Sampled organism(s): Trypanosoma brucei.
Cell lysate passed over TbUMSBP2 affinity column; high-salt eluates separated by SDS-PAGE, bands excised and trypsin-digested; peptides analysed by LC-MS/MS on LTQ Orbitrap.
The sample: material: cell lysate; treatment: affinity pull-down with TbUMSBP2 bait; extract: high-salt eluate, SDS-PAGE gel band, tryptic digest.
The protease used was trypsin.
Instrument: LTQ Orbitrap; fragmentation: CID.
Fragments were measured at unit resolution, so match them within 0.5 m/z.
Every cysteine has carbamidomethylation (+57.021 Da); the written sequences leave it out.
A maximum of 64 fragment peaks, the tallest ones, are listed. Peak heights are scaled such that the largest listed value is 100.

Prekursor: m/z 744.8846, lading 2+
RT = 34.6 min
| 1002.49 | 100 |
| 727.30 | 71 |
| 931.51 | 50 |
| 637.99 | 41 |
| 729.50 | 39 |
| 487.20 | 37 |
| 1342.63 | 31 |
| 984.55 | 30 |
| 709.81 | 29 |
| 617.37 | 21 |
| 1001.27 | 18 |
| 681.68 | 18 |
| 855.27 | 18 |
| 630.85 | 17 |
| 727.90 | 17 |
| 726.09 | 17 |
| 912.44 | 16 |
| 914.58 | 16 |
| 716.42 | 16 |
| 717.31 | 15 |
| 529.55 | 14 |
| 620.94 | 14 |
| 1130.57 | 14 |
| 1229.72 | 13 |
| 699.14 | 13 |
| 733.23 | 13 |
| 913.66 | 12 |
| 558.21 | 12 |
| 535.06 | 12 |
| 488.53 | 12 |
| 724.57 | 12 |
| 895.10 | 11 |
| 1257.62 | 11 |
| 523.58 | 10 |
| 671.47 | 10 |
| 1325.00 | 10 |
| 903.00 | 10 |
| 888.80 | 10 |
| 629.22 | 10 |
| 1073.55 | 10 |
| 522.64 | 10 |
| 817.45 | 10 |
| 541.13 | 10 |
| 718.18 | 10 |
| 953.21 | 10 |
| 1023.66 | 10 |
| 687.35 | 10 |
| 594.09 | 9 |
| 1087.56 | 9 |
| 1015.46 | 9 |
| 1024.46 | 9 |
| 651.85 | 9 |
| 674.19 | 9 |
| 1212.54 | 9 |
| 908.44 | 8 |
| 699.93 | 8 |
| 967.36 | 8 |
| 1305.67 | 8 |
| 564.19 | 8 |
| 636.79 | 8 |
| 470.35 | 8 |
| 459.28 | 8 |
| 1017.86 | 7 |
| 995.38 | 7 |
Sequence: DVSNAANTVEEVLK
Est. probability: 0.99
Formula: C62H105N17O25
Theoretical neutral mass: 1487.7468 Da
Backbone bonds with an ion: 10 of 13
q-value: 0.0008
Protein match: Zinc finger, MYND-type containing 10 (Tb11.01.0320, Q384J6)
Position in protein: 163-176
Species: Trypanosoma brucei
Neutral mass: 1487.755 Da
Order taken from the database: S3-N4, V12-L13
Fragment annotation: 617.37 y(5) | 716.42 y(6) +V | 817.45 y(7) +T | 931.51 y(8) +N | 1002.49 y(9) +A | 1073.55 y(10) +A | 637.99 y(12)^2+ +SN | 687.35 y(13)^2+ +V | 487.20 b(5) | 558.21 b(6) +A | 1130.57 b(11) | 1342.63 b(13) +VL | 470.35 y(4)-H2O | 1257.62 y(12)-NH3 | 541.13 b(6)-NH3 | 1212.54 b(12)-NH3 | 459.28 a(5)